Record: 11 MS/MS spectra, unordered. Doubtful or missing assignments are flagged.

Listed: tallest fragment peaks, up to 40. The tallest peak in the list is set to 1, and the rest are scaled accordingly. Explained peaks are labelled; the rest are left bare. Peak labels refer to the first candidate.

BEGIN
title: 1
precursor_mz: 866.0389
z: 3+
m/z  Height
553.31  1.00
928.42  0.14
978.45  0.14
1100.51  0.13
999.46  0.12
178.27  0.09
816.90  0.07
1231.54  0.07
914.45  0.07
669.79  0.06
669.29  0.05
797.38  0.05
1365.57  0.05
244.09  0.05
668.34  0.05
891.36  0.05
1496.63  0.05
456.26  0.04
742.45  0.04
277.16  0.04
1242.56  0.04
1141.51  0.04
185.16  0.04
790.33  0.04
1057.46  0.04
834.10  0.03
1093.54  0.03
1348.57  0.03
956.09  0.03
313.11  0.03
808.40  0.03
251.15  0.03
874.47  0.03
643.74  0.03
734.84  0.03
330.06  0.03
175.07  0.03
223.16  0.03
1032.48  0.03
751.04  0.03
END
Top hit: no confident match
Observed mass: 2595.095 Da

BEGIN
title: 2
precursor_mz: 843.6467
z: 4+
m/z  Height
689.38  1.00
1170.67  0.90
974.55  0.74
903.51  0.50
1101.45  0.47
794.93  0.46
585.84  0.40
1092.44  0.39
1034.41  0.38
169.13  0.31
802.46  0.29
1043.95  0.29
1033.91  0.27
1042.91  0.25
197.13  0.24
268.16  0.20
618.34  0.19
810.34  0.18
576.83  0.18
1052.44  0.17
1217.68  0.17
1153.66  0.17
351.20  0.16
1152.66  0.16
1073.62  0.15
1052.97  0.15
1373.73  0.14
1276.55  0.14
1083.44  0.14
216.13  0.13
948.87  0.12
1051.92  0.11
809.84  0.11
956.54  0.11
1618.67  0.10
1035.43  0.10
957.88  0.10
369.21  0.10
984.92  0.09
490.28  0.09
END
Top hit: not identified
Observed mass: 3370.558 Da

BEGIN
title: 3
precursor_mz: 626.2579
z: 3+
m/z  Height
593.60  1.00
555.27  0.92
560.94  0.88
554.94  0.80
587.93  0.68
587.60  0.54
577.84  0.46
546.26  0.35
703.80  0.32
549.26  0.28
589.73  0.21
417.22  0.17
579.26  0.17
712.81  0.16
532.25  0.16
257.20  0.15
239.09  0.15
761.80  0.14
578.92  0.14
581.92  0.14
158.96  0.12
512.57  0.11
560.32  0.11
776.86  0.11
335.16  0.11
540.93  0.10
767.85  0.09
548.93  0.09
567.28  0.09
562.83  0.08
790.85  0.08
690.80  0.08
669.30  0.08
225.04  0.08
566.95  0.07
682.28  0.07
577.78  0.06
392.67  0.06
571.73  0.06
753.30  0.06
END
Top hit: no reliable match
Observed mass: 1875.752 Da

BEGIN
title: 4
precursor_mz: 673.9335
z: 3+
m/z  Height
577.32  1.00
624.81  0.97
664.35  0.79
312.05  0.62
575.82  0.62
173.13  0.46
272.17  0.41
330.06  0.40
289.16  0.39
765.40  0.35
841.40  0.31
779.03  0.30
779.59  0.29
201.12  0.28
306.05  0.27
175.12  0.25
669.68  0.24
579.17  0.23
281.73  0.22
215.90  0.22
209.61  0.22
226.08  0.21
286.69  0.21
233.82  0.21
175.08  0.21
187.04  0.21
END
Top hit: no peptide assigned
Observed mass: 2018.779 Da

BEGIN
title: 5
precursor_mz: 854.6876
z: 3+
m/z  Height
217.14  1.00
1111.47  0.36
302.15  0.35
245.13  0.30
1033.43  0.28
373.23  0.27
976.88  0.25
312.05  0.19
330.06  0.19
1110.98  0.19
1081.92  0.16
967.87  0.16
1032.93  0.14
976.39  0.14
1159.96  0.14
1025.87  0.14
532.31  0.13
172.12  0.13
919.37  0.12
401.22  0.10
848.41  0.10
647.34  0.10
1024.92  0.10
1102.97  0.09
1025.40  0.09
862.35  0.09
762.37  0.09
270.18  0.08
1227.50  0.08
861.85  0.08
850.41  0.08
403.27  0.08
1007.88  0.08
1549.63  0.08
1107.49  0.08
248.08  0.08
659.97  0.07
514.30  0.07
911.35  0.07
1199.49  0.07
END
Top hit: unidentified
Observed mass: 2561.041 Da

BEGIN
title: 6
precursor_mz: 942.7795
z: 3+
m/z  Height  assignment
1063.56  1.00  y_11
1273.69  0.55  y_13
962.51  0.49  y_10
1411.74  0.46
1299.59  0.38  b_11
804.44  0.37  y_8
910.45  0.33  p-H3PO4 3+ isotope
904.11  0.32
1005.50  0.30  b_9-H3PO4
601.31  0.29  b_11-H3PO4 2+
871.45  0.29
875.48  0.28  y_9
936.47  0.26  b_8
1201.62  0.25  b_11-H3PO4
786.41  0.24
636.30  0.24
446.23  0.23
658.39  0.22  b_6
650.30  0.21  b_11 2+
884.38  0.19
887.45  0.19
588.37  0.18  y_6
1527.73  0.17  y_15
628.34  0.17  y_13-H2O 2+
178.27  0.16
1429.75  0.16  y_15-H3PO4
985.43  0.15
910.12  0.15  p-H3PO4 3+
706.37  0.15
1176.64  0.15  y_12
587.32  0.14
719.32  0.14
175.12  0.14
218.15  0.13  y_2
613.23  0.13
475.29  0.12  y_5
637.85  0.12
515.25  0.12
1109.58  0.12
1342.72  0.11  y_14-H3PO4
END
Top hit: KSSLNKYDS[Phospho]PVSS[Phospho]PITSASELGSIAK
Estimated confidence: 90%
Not ruled out: KSSLNKYDS[Phospho]PVS[Phospho]SPITSASELGSIAK (5%)
The site of the modification is ambiguous.
Elemental formula: C115H194N30O48P2 | Mass error: +1.0 ppm | Bonds covered: 12 of 25 | Observed mass: 2825.317 Da

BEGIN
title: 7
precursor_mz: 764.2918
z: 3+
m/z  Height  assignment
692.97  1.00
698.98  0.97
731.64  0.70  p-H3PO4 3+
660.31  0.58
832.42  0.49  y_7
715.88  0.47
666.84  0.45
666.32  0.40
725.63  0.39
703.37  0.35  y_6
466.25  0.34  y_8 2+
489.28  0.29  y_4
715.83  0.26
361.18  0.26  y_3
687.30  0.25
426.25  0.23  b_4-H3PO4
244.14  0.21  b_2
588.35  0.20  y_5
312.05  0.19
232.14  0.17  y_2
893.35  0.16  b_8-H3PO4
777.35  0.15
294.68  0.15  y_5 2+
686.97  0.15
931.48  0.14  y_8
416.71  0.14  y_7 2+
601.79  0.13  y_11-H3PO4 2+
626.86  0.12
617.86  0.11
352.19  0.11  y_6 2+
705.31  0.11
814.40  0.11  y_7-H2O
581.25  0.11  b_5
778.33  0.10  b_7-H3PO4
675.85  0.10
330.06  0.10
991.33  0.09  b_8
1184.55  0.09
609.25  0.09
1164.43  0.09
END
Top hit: RSS[Phospho]IGS[Phospho]QDSS[Phospho]DVEDVKEGR
Estimated confidence: 30%
Not ruled out: RSS[Phospho]IGS[Phospho]QDS[Phospho]SDVEDVKEGR (25%); RS[Phospho]SIGS[Phospho]QDSS[Phospho]DVEDVKEGR (20%); RS[Phospho]SIGS[Phospho]QDS[Phospho]SDVEDVKEGR (20%)
The site of the modification is ambiguous.
Observed mass: 2289.854 Da

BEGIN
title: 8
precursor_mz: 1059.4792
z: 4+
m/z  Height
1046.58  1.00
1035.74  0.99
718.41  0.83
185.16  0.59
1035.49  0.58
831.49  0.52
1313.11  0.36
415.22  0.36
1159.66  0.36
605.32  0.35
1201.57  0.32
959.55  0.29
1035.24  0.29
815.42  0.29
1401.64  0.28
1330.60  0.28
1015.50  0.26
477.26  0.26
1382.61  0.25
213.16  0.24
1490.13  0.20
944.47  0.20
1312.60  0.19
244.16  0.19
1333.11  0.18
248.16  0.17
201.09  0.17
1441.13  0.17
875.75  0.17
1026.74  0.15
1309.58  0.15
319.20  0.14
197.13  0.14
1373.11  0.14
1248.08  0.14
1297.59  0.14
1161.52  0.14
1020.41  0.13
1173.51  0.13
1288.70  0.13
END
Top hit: not identified
Observed mass: 4233.888 Da

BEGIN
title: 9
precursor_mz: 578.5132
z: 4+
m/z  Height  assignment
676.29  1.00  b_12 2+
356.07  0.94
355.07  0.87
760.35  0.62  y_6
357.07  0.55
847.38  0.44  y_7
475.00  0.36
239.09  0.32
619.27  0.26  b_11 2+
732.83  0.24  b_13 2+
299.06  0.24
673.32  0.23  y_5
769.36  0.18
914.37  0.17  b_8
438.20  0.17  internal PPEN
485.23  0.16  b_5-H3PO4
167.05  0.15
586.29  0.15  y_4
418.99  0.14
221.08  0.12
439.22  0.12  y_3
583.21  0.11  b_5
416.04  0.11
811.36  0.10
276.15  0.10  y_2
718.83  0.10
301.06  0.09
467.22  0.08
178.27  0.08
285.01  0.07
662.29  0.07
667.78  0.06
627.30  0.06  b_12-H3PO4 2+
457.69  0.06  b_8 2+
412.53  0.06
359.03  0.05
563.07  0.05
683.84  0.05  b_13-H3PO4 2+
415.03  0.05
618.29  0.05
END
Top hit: KGEST[Phospho]PPHPPENLSSSFYEK
Estimated confidence: 55%
Not ruled out: KGES[Phospho]TPPHPPENLSSSFYEK (40%)
The site of the modification is ambiguous.
Observed mass: 2310.024 Da

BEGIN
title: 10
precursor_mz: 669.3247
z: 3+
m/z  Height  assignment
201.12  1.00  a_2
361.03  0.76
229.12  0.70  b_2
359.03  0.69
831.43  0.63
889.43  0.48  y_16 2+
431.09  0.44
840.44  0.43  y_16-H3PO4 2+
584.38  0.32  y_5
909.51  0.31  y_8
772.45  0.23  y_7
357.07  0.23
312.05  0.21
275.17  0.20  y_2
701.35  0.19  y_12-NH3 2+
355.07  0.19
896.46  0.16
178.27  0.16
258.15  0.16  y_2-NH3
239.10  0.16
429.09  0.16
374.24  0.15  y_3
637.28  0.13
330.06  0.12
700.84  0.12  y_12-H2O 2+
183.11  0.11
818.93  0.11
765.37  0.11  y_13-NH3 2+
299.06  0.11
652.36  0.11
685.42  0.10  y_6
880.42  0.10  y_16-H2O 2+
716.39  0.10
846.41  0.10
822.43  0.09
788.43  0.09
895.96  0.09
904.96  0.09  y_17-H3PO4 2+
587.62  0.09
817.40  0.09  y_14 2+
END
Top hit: VESGSQQT[Phospho]SIHSTPIVQK
Estimated confidence: 40%
Not ruled out: VESGSQQTS[Phospho]IHSTPIVQK (30%); VESGS[Phospho]QQTSIHSTPIVQK (25%)
The site of the modification is ambiguous.
Observed mass: 2004.952 Da

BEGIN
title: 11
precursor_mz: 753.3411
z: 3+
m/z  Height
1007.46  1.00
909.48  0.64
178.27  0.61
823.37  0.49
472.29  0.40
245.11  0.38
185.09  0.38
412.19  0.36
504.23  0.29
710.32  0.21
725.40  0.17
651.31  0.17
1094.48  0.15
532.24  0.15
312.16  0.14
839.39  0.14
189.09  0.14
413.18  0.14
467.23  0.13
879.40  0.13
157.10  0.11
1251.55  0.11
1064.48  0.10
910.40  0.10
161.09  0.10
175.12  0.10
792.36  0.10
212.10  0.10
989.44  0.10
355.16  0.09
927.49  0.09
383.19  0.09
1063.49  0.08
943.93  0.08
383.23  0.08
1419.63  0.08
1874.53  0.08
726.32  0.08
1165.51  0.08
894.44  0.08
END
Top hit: not identified
Observed mass: 2257.001 Da

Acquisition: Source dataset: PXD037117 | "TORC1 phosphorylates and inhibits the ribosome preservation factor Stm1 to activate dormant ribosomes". Organisms in this study: Saccharomyces cerevisiae and Homo sapiens. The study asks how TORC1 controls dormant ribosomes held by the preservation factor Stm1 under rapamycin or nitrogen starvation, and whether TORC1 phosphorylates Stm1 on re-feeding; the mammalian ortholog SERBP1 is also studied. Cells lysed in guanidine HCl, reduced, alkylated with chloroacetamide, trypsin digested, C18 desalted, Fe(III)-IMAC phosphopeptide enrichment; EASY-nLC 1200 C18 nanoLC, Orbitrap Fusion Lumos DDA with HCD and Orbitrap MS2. The spectra were recorded on Orbitrap Fusion Lumos.